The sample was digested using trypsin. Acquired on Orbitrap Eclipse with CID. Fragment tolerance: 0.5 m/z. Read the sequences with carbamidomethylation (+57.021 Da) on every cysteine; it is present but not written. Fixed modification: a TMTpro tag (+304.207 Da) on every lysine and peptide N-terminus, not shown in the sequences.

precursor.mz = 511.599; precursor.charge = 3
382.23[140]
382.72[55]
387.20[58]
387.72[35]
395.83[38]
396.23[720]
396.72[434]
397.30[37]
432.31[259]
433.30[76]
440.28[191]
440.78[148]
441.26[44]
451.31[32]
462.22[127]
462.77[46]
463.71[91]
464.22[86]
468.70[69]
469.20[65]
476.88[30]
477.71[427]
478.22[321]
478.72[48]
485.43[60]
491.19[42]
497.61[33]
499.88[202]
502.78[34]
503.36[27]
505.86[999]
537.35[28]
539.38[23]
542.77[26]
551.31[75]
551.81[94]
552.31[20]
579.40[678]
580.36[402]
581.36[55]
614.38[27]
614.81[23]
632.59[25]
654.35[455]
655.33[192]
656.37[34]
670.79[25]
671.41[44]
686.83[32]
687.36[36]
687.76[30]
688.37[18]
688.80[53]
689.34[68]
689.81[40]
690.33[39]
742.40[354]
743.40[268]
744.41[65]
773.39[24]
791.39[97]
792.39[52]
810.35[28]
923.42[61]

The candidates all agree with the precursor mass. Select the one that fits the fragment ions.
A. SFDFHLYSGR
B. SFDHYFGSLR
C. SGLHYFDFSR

Candidate B: SFDHYFGSLR.

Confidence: very high
Fragment assignments: b4(2+) 396.23, y4 432.31, y4+i 433.30, y7(2+) 440.28, b5(2+) 477.71, p-H2O(3+) 505.86, b2 539.38, b6(2+) 551.31, y5 579.40, b3 654.35, b3+i 655.33, y6 742.40, b4-H2O 773.39, b4 791.39, b4+i 792.39